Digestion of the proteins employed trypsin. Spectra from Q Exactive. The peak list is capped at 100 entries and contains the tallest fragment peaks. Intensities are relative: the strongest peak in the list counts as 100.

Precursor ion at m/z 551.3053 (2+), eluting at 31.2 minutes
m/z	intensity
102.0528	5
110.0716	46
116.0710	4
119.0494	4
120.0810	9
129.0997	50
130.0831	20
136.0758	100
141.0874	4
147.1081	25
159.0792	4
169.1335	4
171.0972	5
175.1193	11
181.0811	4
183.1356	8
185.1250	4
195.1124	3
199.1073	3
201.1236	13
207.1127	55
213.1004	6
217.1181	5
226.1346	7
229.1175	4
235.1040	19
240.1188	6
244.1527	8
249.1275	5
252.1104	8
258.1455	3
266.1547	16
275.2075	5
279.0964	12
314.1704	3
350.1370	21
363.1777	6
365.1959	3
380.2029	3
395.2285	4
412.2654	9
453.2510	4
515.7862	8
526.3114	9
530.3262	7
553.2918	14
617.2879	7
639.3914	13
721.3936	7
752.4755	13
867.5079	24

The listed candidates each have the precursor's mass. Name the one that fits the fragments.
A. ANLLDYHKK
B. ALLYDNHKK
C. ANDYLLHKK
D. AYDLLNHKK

D, namely AYDLLNHKK.

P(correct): 0.99
Peak assignments:
| m/z | ion |
|---|---|
| 136.08 | immonium Y |
| 207.11 | a2 |
| 110.07 | immonium H |
| 867.51 | y7 |
| 350.14 | b3 |
| 235.10 | b2 |
| 201.12 | DL-28 internal |
| 639.39 | y5 |
| 752.48 | y6 |
| 279.10 | YD internal |
| 526.31 | y4 |
| 412.27 | y3 |
| 515.79 | y8^2+ |
| 252.11 | NH internal |
| 275.21 | y2 |
| 229.12 | DL internal |
| 380.20 | NHK internal |